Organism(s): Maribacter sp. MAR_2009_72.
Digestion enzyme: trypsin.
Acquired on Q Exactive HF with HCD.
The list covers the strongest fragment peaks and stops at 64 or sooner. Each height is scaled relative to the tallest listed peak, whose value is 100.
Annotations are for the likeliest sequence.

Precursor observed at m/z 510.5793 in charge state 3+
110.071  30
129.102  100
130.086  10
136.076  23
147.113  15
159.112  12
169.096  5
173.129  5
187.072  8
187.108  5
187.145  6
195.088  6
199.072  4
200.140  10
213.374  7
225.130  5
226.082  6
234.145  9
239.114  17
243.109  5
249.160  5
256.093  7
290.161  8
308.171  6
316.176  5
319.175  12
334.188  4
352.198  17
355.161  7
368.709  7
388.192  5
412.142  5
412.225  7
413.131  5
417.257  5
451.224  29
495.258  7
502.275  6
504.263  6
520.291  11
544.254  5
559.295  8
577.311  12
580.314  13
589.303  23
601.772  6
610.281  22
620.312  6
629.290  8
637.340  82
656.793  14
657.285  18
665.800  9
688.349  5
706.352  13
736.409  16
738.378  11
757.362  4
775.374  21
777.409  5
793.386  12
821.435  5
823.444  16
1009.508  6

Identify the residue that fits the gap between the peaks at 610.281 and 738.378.
Delta = 128.097; match: lysine (K) (residue mass 128.095).

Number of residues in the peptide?
13 amino acid residues.

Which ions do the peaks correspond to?
* 147.113 = y_1 +K
* 234.145 = y_2 +S
* 495.258 = y_4 +NF
* 610.281 = y_5 +D
* 738.378 = y_6 +K
* 451.224 = y_7++ +Y
* 544.254 = y_9++ +AD
* 601.772 = y_10++ +D
* 665.800 = y_11++ +Q
* 200.140 = b_2 +AK
* 629.290 = b_6
* 129.102 = y_1-H2O
* 130.086 = y_1-NH3
* 656.793 = y_11-H2O++
* 657.285 = y_11-NH3++
* 136.076 = immonium Y

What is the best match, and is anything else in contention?
AKQDADYKDNFSK
Match confidence: very strong, 99%
Probable second peptide in the scan: HTIPAGESVGYNRK, charge 3, m/z 510.27; its peaks: b_2 239.114, b_3 352.198, y_3 417.257, b_5 520.291, b_6 577.311, y_5 637.340, b_7 706.352, y_6 736.409, b_8 793.386, y_7 823.444, y_9 1009.508